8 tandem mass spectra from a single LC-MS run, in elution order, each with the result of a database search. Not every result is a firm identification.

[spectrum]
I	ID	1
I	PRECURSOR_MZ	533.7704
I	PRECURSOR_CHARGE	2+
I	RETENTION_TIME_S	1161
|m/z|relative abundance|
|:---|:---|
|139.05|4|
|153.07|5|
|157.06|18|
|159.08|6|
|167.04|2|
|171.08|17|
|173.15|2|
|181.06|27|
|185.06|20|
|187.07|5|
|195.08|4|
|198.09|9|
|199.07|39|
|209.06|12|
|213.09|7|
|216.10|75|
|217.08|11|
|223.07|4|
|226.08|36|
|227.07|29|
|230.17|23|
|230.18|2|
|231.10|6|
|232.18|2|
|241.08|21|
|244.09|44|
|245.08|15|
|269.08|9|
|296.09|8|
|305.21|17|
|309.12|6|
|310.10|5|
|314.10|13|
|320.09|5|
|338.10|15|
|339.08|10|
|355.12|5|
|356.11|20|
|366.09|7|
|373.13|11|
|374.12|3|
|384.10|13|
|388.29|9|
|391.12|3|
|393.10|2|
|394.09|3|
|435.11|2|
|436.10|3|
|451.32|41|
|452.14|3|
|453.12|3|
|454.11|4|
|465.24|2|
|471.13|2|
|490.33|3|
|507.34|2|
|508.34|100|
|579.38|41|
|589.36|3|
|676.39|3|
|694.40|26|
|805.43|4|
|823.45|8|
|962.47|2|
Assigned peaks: y1 +K[+304.2071] at 451.32, y2 +G at 508.34, y3 +A at 579.38, y4 +D at 694.40, y5 +E at 823.45, b2 +NE at 244.09, b3 +E at 373.13, y2-H2O at 490.33, y4-H2O at 676.39, y5-H2O at 805.43, b2-H2O at 226.08, b2-NH3 at 227.07, b3-H2O at 355.12, b3-NH3 at 356.11, b4-NH3 at 471.13, a2 at 216.10, int. DA-CO at 159.08, int. DA at 187.07, int. ED-CO at 217.08, int. ED at 245.08, int. EED at 374.12, intact tag at 305.21
Best hit: NEEDAGK[+304.2071] (prob. 99%)

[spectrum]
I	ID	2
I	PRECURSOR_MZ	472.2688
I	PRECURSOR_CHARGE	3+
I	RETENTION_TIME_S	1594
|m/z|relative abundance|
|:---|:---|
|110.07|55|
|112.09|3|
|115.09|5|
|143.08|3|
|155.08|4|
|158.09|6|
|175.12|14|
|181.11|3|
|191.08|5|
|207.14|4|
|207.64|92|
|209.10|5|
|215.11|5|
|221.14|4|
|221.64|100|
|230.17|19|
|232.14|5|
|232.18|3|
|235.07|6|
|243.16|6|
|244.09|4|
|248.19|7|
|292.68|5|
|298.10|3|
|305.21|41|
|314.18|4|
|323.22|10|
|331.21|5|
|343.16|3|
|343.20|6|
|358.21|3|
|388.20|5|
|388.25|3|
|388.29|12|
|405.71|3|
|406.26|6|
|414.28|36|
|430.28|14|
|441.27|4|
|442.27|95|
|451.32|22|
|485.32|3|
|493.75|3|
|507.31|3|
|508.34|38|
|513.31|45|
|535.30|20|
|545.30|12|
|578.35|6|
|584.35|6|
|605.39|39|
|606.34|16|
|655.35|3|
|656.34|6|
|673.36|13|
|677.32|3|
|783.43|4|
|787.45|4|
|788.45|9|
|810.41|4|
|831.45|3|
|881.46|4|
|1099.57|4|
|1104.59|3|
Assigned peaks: y1 +K[+304.2071] at 451.32, y2 +G at 508.34, y3 +P at 605.39, y5 +EN[-17.0265] at 831.45, b1 +[+304.2071]-H at 442.27, b1++ at 221.64, b2 +A at 513.31, b3 +A at 584.35, b3++ at 292.68, y4-NH3++ at 343.20, a1 at 414.28, a2 at 485.32, int. AA-CO at 115.09, int. AA at 143.08, int. PG at 155.08, int. AEN[-17.0265] at 298.10, immonium H at 110.07, intact tag at 305.21
Best hit: [+304.2071]-HAAEN[-17.0265]PGK[+304.2071] (prob. 65%)

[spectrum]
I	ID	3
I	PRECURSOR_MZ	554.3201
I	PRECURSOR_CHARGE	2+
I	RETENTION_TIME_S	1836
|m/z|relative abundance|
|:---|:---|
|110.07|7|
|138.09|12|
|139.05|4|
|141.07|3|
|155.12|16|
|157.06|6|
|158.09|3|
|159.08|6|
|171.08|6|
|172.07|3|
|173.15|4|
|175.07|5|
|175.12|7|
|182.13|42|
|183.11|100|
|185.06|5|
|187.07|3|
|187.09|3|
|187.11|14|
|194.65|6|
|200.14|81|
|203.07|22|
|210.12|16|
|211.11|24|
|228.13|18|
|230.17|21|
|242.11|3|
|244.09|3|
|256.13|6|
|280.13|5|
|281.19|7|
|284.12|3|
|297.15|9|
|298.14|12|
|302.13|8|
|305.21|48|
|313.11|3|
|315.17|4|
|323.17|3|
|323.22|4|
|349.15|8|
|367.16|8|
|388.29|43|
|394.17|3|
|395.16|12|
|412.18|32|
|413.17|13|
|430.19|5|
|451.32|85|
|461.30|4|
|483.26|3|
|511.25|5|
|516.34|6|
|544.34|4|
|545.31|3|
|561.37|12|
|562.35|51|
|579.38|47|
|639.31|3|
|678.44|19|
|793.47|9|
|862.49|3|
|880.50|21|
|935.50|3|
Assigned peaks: y1 +K[+304.2071] at 451.32, y2 +Q at 579.38, y3 +V at 678.44, y4 +D at 793.47, y5 +S at 880.50, b2 +QV at 228.13, b3 +S at 315.17, b4 +D at 430.19, y2-H2O at 561.37, y2-NH3 at 562.35, y5-H2O at 862.49, b2-H2O at 210.12, b2-NH3 at 211.11, b3-H2O at 297.15, b3-NH3 at 298.14, b4-H2O at 412.18, b4-NH3 at 413.17, b5-H2O at 511.25, b6-H2O at 639.31, a2 at 200.14, precursor-H2O++ at 545.31, int. SD-CO at 175.07, int. SD-H2O at 185.06, int. VS at 187.11, int. SD at 203.07, int. VSD-H2O at 284.12, int. VSD at 302.13, intact tag at 305.21
Best hit: QVSDVQK[+304.2071] (prob. 99%)

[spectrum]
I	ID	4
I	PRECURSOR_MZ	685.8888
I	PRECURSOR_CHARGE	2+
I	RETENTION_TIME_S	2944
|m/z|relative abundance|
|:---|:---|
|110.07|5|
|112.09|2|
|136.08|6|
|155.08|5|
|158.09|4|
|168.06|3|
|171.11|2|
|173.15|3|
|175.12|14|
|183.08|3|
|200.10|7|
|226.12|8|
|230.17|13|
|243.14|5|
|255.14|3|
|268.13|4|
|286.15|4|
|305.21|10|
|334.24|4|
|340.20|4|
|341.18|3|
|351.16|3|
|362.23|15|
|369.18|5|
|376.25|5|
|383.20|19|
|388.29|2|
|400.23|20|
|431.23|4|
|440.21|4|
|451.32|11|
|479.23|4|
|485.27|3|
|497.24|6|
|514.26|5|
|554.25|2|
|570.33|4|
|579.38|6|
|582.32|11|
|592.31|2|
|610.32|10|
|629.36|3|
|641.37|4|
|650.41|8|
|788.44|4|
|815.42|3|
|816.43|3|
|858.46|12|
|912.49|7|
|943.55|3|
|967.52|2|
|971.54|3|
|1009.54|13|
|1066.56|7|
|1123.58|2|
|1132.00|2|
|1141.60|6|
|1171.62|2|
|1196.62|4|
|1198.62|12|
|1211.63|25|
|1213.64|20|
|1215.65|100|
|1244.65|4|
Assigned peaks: y1 +R at 175.12, y4 +PGA at 400.23, y6 +GI at 570.33, y7 +A at 641.37, y10 +P[+15.9949]GT at 912.49, y11 +P at 1009.54, b1 +[+304.2071]-G at 362.23, b4 +PP[+15.9949]G at 629.36, b7 +TAG at 858.46, b8 +I at 971.54, y1-NH3 at 158.09, y3-NH3 at 286.15, y4-NH3 at 383.20, a1 at 334.24, a8 at 943.55, int. PGA at 226.12, int. PP[+15.9949]G at 268.13, int. PP[+15.9949]GT at 369.18, int. PP[+15.9949]GTA at 440.21, int. PP[+15.9949]GTAG at 497.24, immonium R-NH3 at 112.09, intact tag at 305.21
Best hit: [+304.2071]-GPP[+15.9949]GTAGIPGAR (prob. 70%)

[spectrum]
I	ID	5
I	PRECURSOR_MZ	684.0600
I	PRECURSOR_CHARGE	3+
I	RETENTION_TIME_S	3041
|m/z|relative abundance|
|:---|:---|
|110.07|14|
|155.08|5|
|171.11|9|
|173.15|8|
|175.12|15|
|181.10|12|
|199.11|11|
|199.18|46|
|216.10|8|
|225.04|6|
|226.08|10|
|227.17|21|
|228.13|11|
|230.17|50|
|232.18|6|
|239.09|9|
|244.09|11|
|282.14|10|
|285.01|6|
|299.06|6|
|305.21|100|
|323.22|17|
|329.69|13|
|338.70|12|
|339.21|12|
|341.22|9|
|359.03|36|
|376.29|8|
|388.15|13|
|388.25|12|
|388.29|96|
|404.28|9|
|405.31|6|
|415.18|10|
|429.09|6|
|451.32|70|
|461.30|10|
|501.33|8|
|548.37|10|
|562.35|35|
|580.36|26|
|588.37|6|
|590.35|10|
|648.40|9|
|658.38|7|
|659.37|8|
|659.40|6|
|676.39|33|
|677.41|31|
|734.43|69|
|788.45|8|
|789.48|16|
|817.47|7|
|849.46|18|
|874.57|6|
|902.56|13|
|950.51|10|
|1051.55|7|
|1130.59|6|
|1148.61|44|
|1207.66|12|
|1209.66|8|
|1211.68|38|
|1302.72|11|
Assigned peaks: y1 +K[+304.2071] at 451.32, y2 +E at 580.36, y3 +P at 677.41, y3++ at 339.21, y4 +G at 734.43, y5 +D at 849.46, y6 +T at 950.51, y7 +T at 1051.55, y8 +P at 1148.61, b2 +IL at 227.17, b3 +N at 341.22, b5 +EK[+304.2071] at 902.56, y2-H2O at 562.35, y3-H2O at 659.40, y8-H2O at 1130.59, a2 at 199.18, a5 at 874.57, int. PTTD at 415.18, int. NEK[+304.2071]-H2O at 658.38, int. NEK[+304.2071] at 676.39, int. LNEK[+304.2071] at 789.48, intact tag at 305.21
Best hit: ILNEK[+304.2071]PTTDGPEK[+304.2071] (prob. 99%)

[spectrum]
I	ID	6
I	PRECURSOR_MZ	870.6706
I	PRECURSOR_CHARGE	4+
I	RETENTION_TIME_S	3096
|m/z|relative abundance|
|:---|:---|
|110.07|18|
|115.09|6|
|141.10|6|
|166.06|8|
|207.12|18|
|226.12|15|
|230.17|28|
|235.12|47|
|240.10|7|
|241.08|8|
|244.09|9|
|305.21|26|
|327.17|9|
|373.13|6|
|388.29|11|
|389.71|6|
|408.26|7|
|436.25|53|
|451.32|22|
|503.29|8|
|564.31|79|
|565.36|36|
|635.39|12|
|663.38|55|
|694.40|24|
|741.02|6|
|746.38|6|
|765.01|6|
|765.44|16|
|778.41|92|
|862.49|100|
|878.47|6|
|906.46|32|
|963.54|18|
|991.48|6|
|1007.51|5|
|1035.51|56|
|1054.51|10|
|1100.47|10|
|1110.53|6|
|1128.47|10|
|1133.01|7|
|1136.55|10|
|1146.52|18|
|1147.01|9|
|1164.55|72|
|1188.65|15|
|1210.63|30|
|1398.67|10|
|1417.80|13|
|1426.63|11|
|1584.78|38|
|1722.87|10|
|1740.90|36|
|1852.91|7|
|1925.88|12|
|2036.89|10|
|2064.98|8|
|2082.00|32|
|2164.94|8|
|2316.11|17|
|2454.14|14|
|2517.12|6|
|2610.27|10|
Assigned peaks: y1 +K[+304.2071] at 451.32, y2 +N at 565.36, y3 +E at 694.40, y4 +A at 765.44, y5 +P at 862.49, y6 +T at 963.54, y8 +PQ at 1188.65, y15 at 2082.00, y17 +PH at 2316.11, b1 +[+304.2071]-M at 436.25, b2 +Q at 564.31, b3 +V at 663.38, b4 +D at 778.41, b5 +Q at 906.46, b6 +E at 1035.51, b7 +E at 1164.55, b9 +PH at 1398.67, b18 at 2517.12, y15-NH3 at 2064.98, a1 at 408.26, a3 at 635.39, a5 at 878.47, a6 at 1007.51, a7 at 1136.55, int. PH-CO at 207.12, int. QP at 226.12, int. PH at 235.12, int. DQ at 244.09, int. PQT at 327.17, int. DQE at 373.13, immonium H at 110.07, intact tag at 305.21
Best hit: [+304.2071]-MQVDQEEPHTEEQQQQPQTPAENK[+304.2071] plus a sodium ion in place of a proton (+21.982 Da), site not determined (prob. 90%)

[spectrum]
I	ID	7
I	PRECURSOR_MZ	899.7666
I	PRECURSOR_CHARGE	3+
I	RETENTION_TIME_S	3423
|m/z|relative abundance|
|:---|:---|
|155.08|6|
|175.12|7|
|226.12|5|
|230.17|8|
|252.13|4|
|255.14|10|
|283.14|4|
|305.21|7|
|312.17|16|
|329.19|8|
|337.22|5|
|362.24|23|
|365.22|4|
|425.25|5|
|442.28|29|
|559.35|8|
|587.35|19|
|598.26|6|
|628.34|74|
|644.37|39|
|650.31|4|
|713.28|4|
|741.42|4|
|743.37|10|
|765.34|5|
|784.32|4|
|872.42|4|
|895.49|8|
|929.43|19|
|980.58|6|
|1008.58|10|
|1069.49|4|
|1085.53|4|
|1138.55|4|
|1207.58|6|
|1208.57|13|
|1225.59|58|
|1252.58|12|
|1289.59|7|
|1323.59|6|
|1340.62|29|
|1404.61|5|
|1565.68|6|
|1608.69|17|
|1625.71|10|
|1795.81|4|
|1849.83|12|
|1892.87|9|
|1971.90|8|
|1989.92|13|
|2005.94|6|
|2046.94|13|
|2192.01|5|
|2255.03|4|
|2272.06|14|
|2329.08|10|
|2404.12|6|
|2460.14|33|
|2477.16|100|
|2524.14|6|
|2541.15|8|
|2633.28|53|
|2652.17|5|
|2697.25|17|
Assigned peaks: y1 +R at 175.12, y3 +GP at 329.19, y4 +I at 442.28, y6 +GE at 628.34, y7 +D at 743.37, y8 +E at 872.42, y9 +G at 929.43, y10 +R at 1085.53, y12 +GM[+15.9949] at 1289.59, y13 +D at 1404.61, b1 +[+304.2071]-G at 362.24, b3 +PQ at 587.35, b4 +G at 644.37, b5 +P at 741.42, b7 +PG at 895.49, b8 +L at 1008.58, y2-NH3 at 255.14, y3-NH3 at 312.17, y4-NH3 at 425.25, y12-CH4SO at 1225.59, y13-CH4SO at 1340.62, y16-CH4SO at 1625.71, y18-CH4SO at 1795.81, y19-CH4SO at 1892.87, y20-CH4SO at 1989.92, y21-CH4SO at 2046.94, y23-CH4SO at 2272.06, b18-CH4SO at 2005.94, b20-CH4SO at 2192.01, a3 at 559.35, a8 at 980.58, int. GPP at 252.13, int. PQG at 283.14, int. PPGL at 365.22, intact tag at 305.21
Best hit: [+304.2071]-GPQGPPGLP[+15.9949]GDDGM[+15.9949]RGEDGEIGPR (prob. 70%)

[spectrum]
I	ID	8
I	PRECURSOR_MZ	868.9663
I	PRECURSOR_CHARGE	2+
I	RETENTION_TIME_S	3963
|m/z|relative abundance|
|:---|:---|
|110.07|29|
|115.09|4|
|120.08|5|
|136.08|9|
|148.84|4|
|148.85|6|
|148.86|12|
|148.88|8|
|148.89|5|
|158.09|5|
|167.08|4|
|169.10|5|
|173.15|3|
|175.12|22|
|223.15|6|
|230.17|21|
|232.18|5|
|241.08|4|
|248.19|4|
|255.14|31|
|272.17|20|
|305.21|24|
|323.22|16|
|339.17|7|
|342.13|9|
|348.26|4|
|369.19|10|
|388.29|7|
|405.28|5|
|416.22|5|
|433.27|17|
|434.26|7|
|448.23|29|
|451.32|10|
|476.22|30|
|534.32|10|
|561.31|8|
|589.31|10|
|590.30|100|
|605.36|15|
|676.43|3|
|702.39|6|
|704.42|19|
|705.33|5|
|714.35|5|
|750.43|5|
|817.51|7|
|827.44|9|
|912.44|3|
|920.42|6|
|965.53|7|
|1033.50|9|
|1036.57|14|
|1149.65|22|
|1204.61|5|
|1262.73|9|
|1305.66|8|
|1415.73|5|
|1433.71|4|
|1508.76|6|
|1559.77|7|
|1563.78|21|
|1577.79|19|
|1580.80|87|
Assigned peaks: y1 +R at 175.12, y2 +P at 272.17, y5 +GFN at 590.30, y6 +N[+0.9840] at 705.33, y8 +TN at 920.42, y9 +I at 1033.50, b1 +[+304.2071]-Q at 433.27, b2 +T at 534.32, b3 +A at 605.36, b4 +V at 704.42, b5 +I at 817.51, y1-NH3 at 158.09, y2-NH3 at 255.14, y3-NH3 at 369.19, a1 at 405.28, a4 at 676.43, immonium F at 120.08, intact tag at 305.21
Best hit: [+304.2071]-QTAVITNN[+0.9840]GFNPR (prob. 99%)

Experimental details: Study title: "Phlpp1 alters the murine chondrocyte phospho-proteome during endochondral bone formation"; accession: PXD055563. The sample analysed here came from Mus musculus. Sample details: material: chondrocytes; extract: total protein (unenriched); fraction: 12. Proteolysis was carried out with trypsin. The spectra were recorded on Orbitrap Fusion Lumos.